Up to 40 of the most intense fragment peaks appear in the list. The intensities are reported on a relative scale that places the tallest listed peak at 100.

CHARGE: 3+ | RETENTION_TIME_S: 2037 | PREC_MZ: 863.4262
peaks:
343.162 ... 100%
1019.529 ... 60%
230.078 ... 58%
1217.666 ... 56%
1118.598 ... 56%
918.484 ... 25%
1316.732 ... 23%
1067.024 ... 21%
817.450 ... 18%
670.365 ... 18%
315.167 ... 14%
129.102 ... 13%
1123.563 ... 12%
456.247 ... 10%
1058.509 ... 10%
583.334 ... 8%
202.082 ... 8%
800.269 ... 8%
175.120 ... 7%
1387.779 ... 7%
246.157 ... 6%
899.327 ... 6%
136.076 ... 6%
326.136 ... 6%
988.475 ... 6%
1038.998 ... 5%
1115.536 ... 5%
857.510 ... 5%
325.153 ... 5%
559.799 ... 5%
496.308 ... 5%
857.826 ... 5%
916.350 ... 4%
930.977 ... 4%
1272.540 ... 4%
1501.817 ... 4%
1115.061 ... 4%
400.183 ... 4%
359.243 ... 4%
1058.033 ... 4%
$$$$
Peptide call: NDLLGTDNEDNAVVVTTFSSHIAR
Estimated probability: 99%
PTMs: none; Monoisotopic mass: 2587.2514 Da; Precursor mass error: +2.1 ppm; Backbone bonds with an ion: 16 of 23; Source protein: Ribonuclease J (rnj, Q6M173); Protein's organism: Methanococcus maripaludis; Order not shown by the fragments: N1-D2, G5-D10, T17-F18
Ions assigned: [(175.120, "y1 +R"), (246.157, "y2 +A"), (359.243, "y3 +I"), (496.308, "y4 +H"), (583.334, "y5 +S"), (670.365, "y6 +S"), (918.484, "y8 +TF"), (1019.529, "y9 +T"), (1118.598, "y10 +V"), (559.799, "y10^2"), (1217.666, "y11 +V"), (1316.732, "y12 +V"), (1387.779, "y13 +A"), (1501.817, "y14 +N"), (1067.024, "y20^2"), (1123.563, "y21^2 +L"), (230.078, "b2 +ND"), (343.162, "b3 +L"), (456.247, "b4 +L"), (1272.540, "b12"), (1115.536, "b21^2"), (1058.509, "y20-NH3^2"), (1115.061, "y21-NH3^2"), (325.153, "b3-H2O"), (326.136, "b3-NH3"), (202.082, "a2"), (315.167, "a3"), (400.183, "int(DNAV)")]

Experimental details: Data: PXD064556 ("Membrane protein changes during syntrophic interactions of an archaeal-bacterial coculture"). Species listed for the study: Nitratidesulfovibrio vulgaris str. Hildenborough and Methanococcus maripaludis S2. The digestion used trypsin. The measurements used Orbitrap Exploris 480 as the mass spectrometer and HCD for fragmentation.